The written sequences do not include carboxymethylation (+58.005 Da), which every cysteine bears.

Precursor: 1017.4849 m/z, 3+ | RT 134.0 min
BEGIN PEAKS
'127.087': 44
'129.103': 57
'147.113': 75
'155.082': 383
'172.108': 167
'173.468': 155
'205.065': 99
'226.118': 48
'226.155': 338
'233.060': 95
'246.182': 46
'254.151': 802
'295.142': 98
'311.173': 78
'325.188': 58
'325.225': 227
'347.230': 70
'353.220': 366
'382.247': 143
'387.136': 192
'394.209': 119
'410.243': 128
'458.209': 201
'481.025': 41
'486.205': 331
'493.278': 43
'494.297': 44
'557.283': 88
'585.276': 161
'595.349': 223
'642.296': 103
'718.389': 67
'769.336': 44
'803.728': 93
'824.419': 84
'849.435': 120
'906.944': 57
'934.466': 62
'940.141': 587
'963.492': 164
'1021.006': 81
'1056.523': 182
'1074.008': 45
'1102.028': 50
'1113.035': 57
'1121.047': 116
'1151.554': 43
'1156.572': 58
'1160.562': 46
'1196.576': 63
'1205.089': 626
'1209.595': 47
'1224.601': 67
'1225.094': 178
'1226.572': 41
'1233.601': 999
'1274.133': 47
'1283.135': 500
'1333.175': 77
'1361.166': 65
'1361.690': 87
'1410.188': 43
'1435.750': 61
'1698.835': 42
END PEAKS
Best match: CAPGVVGPAEADIDFDIIRNDNDTFTVK (0.99)
Molecular formula: C132H204N34O47S
Calculated monoisotopic mass: 3049.4339 Da
Backbone bonds with an ion: 21 of 27
From protein: Filamin-A (FLNA, P21333)
Protein positions: 810-837
Organism: Homo sapiens
Precursor neutral mass: 3049.433 Da
Order not fixed by the main ion series: C1-A2, E10-A11, F15-D16, R19-N20, N22-D23
Peak annotations:
BEGIN PEAKS
'127.087': 44 "PG-28 internal"
'129.103': 57 "y1-18"
'147.113': 75 "y1"
'155.082': 383 "PG internal"
'172.108': 167 "unassigned"
'173.468': 155 "unassigned"
'205.065': 99 "a2"
'226.118': 48 "APG internal"
'226.155': 338 "unassigned"
'233.060': 95 "b2"
'246.182': 46 "y2"
'254.151': 802 "PGV internal"
'295.142': 98 "unassigned"
'311.173': 78 "unassigned"
'325.188': 58 "APGV internal"
'325.225': 227 "unassigned"
'347.230': 70 "y3"
'353.220': 366 "PGVV internal"
'382.247': 143 "unassigned"
'387.136': 192 "b4"
'394.209': 119 "unassigned"
'410.243': 128 "PGVVG internal"
'458.209': 201 "a5"
'481.025': 41 "unassigned"
'486.205': 331 "b5"
'493.278': 43 "unassigned"
'494.297': 44 "y4"
'557.283': 88 "a6"
'585.276': 161 "b6"
'595.349': 223 "y5"
'642.296': 103 "b7"
'718.389': 67 "y12^2"
'769.336': 44 "unassigned"
'803.728': 93 "unassigned"
'824.419': 84 "y7"
'849.435': 120 "y14^2"
'906.944': 57 "y15^2"
'934.466': 62 "unassigned"
'940.141': 587 "y26^3"
'963.492': 164 "y16^2"
'1021.006': 81 "y17^2"
'1056.523': 182 "b20^2"
'1074.008': 45 "unassigned"
'1102.028': 50 "unassigned"
'1113.035': 57 "unassigned"
'1121.047': 116 "y19^2"
'1151.554': 43 "unassigned"
'1156.572': 58 "y20^2"
'1160.562': 46 "unassigned"
'1196.576': 63 "y21-17^2"
'1205.089': 626 "y21^2"
'1209.595': 47 "y10"
'1224.601': 67 "y22-18^2"
'1225.094': 178 "y22-17^2"
'1226.572': 41 "unassigned"
'1233.601': 999 "y22^2"
'1274.133': 47 "y23-18^2"
'1283.135': 500 "y23^2"
'1333.175': 77 "unassigned"
'1361.166': 65 "y25^2"
'1361.690': 87 "unassigned"
'1410.188': 43 "unassigned"
'1435.750': 61 "y12"
'1698.835': 42 "unassigned"
END PEAKS

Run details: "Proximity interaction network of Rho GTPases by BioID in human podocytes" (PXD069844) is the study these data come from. The analysed material came from Homo sapiens. The digesting enzyme was trypsin. MS instrument: Orbitrap Fusion.